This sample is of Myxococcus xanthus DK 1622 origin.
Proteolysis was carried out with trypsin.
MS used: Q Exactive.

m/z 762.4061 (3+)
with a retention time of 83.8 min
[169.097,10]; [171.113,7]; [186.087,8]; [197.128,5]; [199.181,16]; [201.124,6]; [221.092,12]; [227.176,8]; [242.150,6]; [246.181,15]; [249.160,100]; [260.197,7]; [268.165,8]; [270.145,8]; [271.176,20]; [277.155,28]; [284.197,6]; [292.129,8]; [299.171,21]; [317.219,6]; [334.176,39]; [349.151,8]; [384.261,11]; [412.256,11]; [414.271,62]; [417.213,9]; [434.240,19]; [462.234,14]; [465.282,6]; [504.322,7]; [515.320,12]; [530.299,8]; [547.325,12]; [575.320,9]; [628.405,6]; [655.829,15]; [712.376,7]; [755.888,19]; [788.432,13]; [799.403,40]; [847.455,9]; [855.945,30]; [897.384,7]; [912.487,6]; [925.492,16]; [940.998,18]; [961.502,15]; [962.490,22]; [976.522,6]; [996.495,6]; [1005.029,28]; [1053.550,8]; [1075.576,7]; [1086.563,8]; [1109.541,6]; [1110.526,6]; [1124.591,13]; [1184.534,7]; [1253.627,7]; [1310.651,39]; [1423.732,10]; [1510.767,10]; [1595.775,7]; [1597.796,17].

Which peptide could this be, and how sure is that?
IYGAGLLSSIGEAQHC[Carbamidomethyl]LTPAVK
P(correct): 99%
Also possible: none

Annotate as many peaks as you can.
246.181 = y2, 317.219 = y3, 414.271 = y4, 515.320 = y5, 628.405 = y6, 788.432 = y7, 925.492 = y8, 1053.550 = y9, 1124.591 = y10, 1253.627 = y11, 1310.651 = y12, 655.829 = y12^2+, 1423.732 = y13, 712.376 = y13^2+, 1510.767 = y14, 755.888 = y14^2+, 1597.796 = y15, 799.403 = y15^2+, 855.945 = y16^2+, 912.487 = y17^2+, 940.998 = y18^2+, 976.522 = y19^2+, 1005.029 = y20^2+, 1086.563 = y21^2+, 277.155 = b2, 334.176 = b3, 462.234 = b5, 575.320 = b6, 249.160 = a2, 434.240 = a5, 547.325 = a6, 169.097 = int PA, 171.113 = int GL, 186.087 = int GAG, 199.181 = int LL-CO, 201.124 = int LS, 221.092 = int YG, 227.176 = int LL, 242.150 = int AGL, 268.165 = int PAV, 270.145 = int TPA, 284.197 = int GLL, 292.129 = int YGA, 299.171 = int GAGL, 349.151 = int YGAG

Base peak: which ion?
The ion a2 gives the peak at m/z 249.160; it corresponds to the first 2 residues (IY), charge 1+, minus CO.